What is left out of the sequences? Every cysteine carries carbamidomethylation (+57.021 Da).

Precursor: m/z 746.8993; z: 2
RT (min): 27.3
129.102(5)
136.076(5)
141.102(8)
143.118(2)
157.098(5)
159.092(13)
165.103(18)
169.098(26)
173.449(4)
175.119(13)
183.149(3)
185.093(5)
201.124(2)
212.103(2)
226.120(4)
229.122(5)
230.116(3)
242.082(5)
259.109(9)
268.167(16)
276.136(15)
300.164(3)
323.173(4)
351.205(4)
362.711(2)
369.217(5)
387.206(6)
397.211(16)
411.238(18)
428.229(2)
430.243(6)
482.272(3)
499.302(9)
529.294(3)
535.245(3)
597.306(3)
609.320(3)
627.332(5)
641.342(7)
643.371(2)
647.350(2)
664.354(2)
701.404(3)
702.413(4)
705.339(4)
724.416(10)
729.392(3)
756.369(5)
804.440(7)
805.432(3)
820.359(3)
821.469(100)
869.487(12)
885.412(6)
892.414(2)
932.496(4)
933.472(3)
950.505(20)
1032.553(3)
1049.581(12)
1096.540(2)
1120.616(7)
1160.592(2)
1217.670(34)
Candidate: FQPAVEPPQPQVR
Estimated probability: 99%
Close rivals: none close
Theoretical neutral mass: 1491.7834 Da; Error: +0.4 ppm; Bonds covered: 8 of 12; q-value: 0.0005; Precursor neutral mass: 1491.784 Da; Stretches of unproven order: F1-Q2, P8-Q9, P10-V12
Ion assignments: 821.469 = y7, 1217.670 = y11, 169.098 = int. PA, 950.505 = y8, 411.238 = y7++, 268.167 = int. PAV, 397.211 = int. PAVE, 276.136 = b2, 175.119 = y1, 1049.581 = y9, 724.416 = y6, 499.302 = y4, 259.109 = b2-NH3, 141.102 = int. PA-CO, 804.440 = y7-NH3, 1120.616 = y10, 226.120 = int. QP, 932.496 = y8-H2O, 323.173 = int. PPQ, 1032.553 = y9-NH3, 482.272 = y4-NH3, 362.711 = y6++

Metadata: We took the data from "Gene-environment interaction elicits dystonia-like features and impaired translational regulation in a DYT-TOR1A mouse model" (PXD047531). This one is from Mus musculus. Conditions of this sample: material: cerebral cortex; treatment: naive (no nerve injury); fraction: 5. Proteins were proteolysed with trypsin. The mass spectrometer used was Orbitrap Fusion, with HCD as the fragmentation method.